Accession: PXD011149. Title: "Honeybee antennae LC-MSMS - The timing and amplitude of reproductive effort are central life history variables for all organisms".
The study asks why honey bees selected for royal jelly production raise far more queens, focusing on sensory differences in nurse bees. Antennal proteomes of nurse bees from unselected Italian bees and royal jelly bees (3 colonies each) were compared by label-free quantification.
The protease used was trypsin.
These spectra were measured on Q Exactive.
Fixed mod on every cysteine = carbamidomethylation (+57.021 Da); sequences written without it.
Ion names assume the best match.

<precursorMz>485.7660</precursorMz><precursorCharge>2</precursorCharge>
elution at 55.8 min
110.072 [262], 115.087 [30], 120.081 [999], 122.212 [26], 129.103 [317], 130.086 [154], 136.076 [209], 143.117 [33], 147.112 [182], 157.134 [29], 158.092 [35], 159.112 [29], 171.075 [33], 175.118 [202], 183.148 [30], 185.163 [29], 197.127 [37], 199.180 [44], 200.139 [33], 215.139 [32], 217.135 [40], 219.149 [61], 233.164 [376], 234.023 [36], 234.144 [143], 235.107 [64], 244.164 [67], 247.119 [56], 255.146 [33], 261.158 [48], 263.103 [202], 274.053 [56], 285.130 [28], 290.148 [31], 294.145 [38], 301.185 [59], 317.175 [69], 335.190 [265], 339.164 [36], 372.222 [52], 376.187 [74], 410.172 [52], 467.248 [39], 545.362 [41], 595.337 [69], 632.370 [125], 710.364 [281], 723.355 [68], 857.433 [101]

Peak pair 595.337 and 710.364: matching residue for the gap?
gap=115.027; residue=aspartate (D); residue mass=115.027

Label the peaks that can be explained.
120.081  immonium F
233.164  a(2)
129.103  y(1)-H2O
710.364  y(6)
335.190  y(3)
263.103  internal-FD
147.112  y(1)
130.086  y(1)-NH3
234.144  y(2)
857.433  y(7)
376.187  b(3)
317.175  y(3)-H2O
595.337  y(5)
235.107  internal-FD-CO
410.172  internal-FDF
261.158  b(2)
197.127  internal-IT-H2O
215.139  internal-IT

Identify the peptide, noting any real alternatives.
LFDFITSK
Confidence: 99%
Alternative assignments: n/a

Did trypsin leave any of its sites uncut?
No site was missed.

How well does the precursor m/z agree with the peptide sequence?
Since the calculated m/z is 485.7658, the error works out to +0.3 ppm.

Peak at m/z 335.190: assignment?
The ion at m/z 335.190 is y(3), corresponding to the last 3 residues (TSK), charge 1+.

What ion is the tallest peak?
The peak at m/z 120.081 is the ion immonium F, which here means the immonium ion of phenylalanine.